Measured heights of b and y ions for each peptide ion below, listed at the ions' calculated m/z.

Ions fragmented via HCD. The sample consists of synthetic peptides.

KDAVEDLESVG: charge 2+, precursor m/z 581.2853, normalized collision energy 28
175.108 <38> [y2]
244.129 <5> [b2]
262.140 <12> [y3]
315.166 <4> [b3]
329.656 <1> [b6^2+]
386.198 <6> [b7^2+]
391.182 <3> [y4]
414.235 <16> [b4]
450.719 <10> [b8^2+]
494.235 <18> [b9^2+]
543.277 <16> [b5]
658.304 <32> [b6]
771.388 <40> [b7]
900.431 <56> [b8]
987.463 <100> [b9]

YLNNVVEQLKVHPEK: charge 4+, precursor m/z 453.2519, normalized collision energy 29
147.113 <14> [y1]
187.108 <7> [y3^2+]
276.155 <4> [y2]
277.155 <22> [b2]
369.219 <4> [y6^2+]
369.877 <2> [y9^3+]
373.208 <60> [y3]
391.198 <10> [b3]
402.900 <7> [y10^3+]
425.761 <8> [y7^2+]
435.922 <2> [y11^3+]
489.790 <13> [y8^2+]
505.241 <36> [b4]
510.267 <13> [y4]
511.951 <2> [y13^3+]
512.284 <2> [b13^3+]
549.646 <2> [y14^3+]
554.311 <66> [y9^2+]
603.846 <100> [y10^2+]
609.336 <19> [y5]
653.380 <25> [y11^2+]
703.377 <2> [b6]
710.401 <18> [y12^2+]
737.430 <14> [y6]
767.423 <7> [y13^2+]
767.922 <6> [b13^2+]
850.515 <11> [y7]
978.573 <4> [y8]
1107.616 <3> [y9]
1206.684 <2> [y10]

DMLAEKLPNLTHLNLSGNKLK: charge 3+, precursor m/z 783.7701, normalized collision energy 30
147.113 <43> [y1]
247.075 <26> [b2]
260.197 <20> [y2]
360.159 <20> [b3]
431.196 <14> [b4]
560.238 <6> [b5]
562.333 <14> [y10^2+]
646.388 <9> [y6]
682.356 <14> [b12^2+]
726.420 <11> [y13^2+]
774.946 <100> [y14^2+]
801.417 <20> [b7]
831.489 <23> [y15^2+]
873.515 <17> [y8]
895.536 <17> [y16^2+]
960.057 <20> [y17^2+]
986.599 <17> [y9]
995.576 <34> [y18^2+]
1123.658 <6> [y10]

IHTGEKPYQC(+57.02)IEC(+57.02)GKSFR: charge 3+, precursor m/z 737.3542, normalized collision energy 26
251.150 <35> [b2]
352.198 <8> [b3]
607.785 <4> [b10^2+]
754.366 <8> [y6]
772.853 <12> [y12^2+]
836.900 <8> [y13^2+]
883.409 <8> [y7]
929.932 <19> [y15^2+]
980.456 <100> [y16^2+]
996.493 <4> [y8]
1156.524 <8> [y9]
1544.698 <4> [y12]

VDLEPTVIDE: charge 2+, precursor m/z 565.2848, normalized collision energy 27
148.060 <68> [y1]
215.103 <7> [b2]
263.087 <100> [y2]
328.187 <14> [b3]
376.171 <29> [y3]
457.229 <19> [b4]
655.330 <17> [b6]
673.340 <33> [y6]
754.398 <39> [b7]
867.482 <17> [b8]

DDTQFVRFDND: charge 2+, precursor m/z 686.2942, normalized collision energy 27
134.045 <4> [y1]
231.061 <43> [b2]
248.088 <20> [y2]
332.109 <20> [b3]
363.115 <4> [y3]
460.167 <18> [b4]
510.183 <9> [y4]
520.743 <4> [y8^2+]
562.754 <11> [b9^2+]
571.267 <6> [y9^2+]
607.236 <27> [b5]
619.775 <2> [b10^2+]
666.284 <71> [y5]
706.304 <6> [b6]
765.353 <55> [y6]
862.405 <23> [b7]
912.421 <100> [y7]
1009.474 <10> [b8]
1040.480 <24> [y8]
1124.501 <24> [b9]
1141.527 <7> [y9]
1238.544 <2> [b10]

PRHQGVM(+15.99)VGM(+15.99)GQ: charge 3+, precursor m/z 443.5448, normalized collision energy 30
147.076 <32> [y1]
196.114 <2> [b3^2+]
204.098 <16> [y2]
254.161 <8> [b2]
260.143 <6> [b4^2+]
288.654 <9> [b5^2+]
338.188 <25> [b6^2+]
391.220 <14> [b3]
411.706 <83> [b7^2+]
461.240 <21> [b8^2+]
489.751 <100> [b9^2+]
519.279 <6> [b4]
563.268 <25> [b10^2+]
576.300 <6> [b5]
591.779 <18> [b11^2+]
822.404 <7> [b7]
921.472 <2> [b8]
978.494 <3> [b9]

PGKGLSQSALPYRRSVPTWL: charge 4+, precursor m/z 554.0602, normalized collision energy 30
132.102 <37> [y1]
155.081 <5> [b2]
227.145 <2> [b5^2+]
270.661 <2> [b6^2+]
283.176 <8> [b3]
318.181 <8> [y2]
334.690 <7> [b7^2+]
340.198 <4> [b4]
413.725 <3> [b9^2+]
453.282 <9> [b5]
540.314 <10> [b6]
558.642 <2> [y14^3+]
566.653 <3> [b16^3+]
600.325 <2> [b12^2+]
615.350 <5> [y5]
625.348 <5> [y16^3+]
632.687 <25> [b18^3+]
637.854 <33> [y10^2+]
644.355 <2> [y17^3+]
668.373 <5> [b7]
687.053 <4> [y18^3+]
694.396 <23> [y11^2+]
694.713 <24> [b19^3+]
706.060 <21> [y19^3+]
729.914 <35> [y12^2+]
755.405 <3> [b8]
773.430 <100> [y13^2+]
837.460 <18> [y14^2+]
880.976 <9> [y15^2+]
966.029 <6> [y17^2+]

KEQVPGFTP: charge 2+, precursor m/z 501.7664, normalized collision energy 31
116.071 <100> [y1]
217.118 <22> [y2]
258.145 <10> [b2]
386.203 <4> [b3]
444.235 <6> [b8^2+]
485.272 <25> [b4]
518.261 <5> [y5]
639.346 <22> [b6]
786.414 <34> [b7]
887.462 <34> [b8]

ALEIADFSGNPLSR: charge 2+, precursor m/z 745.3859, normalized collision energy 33
175.119 <8> [y1]
185.128 <74> [b2]
262.151 <9> [y2]
314.171 <76> [b3]
375.235 <2> [y3]
427.255 <12> [b4]
472.288 <25> [y4]
498.292 <4> [b5]
586.331 <7> [y5]
613.319 <3> [b6]
643.352 <33> [y6]
730.384 <54> [y7]
760.388 <1> [b7]
877.453 <57> [y8]
992.480 <72> [y9]
1063.517 <100> [y10]
1176.601 <33> [y11]
1305.643 <12> [y12]

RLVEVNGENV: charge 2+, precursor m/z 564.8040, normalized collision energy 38
118.086 <12> [y1]
232.129 <26> [y2]
270.192 <8> [b2]
299.190 <1> [b5^2+]
356.211 <2> [b6^2+]
369.261 <30> [b3]
384.722 <6> [b7^2+]
498.303 <100> [b4]
597.372 <50> [b5]
711.415 <45> [b6]
768.436 <57> [b7]
897.479 <66> [b8]
1011.522 <17> [b9]